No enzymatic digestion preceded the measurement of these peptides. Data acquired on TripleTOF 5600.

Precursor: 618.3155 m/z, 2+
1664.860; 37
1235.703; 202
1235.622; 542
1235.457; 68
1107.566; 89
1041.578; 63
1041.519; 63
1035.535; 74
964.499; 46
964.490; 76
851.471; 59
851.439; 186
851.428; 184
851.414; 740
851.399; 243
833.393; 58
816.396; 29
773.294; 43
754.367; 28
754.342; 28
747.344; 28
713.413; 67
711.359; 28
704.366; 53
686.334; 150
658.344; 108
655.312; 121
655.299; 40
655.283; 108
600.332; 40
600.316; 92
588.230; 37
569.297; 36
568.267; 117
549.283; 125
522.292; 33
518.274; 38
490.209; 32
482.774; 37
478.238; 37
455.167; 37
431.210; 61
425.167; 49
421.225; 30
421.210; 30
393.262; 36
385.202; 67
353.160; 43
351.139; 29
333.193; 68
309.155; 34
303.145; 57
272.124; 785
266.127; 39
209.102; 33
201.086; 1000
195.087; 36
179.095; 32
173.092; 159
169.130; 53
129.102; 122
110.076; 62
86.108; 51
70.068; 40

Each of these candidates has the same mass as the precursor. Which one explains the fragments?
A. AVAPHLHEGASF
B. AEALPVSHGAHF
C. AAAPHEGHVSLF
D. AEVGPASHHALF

B (AEALPVSHGAHF). b and y ions that find a matching peak: 0 for A, 12 for B, 0 for C and 4 for D.

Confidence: 0.99
Peak labels: {"y2": 303.145, "y4": 431.210, "y5": 568.267, "y6": 655.299, "y7": 754.367, "y8": 851.414, "y9": 964.499, "y10": 1035.535, "y10++": 518.274, "b2": 201.086, "b3": 272.124, "b4": 385.202, "y8-H2O": 833.393, "a2": 173.092, "prec": 1235.622, "int(HG)": 195.087, "int(AH)": 209.102, "int(HGA)": 266.127, "int(PVSHG)": 478.238, "imm. P": 70.068}